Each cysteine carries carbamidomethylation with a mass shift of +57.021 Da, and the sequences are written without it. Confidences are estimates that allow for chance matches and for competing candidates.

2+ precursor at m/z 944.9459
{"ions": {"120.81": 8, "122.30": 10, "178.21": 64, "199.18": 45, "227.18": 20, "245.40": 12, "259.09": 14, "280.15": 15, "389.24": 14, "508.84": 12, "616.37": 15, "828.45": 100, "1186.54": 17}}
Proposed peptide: ILEEAM[+15.9949]ENDPDNLIEK - 0.90
Error: +0.0 ppm
Intensity explained: 65%
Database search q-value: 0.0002
Protein's organism: Trichoplusia ni
Precursor neutral mass: 1887.877 Da
Stretches of unproven order: E3-M6, E7-D9, P10-D11, N12-L13, I14-K16
Ion assignments: a2 (199.18) | b2 (227.18) | int EE (259.09) | y3 (389.24) | y5 (616.37) | y7 (828.45) | y10 (1186.54)

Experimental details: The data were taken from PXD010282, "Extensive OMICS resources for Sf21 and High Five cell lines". Species listed for the study: Spodoptera frugiperda and Trichoplusia ni. Conditions of this sample: strain: High Five; material: cells; extract: tryptic peptides, high pH reversed-phase prefractionated; method: MaxQuant Andromeda peak list, HCD FTMS. Digestion enzyme: trypsin. These are deconvoluted peaks, so an ion of higher charge, the precursor included, can appear at its 1+ m/z.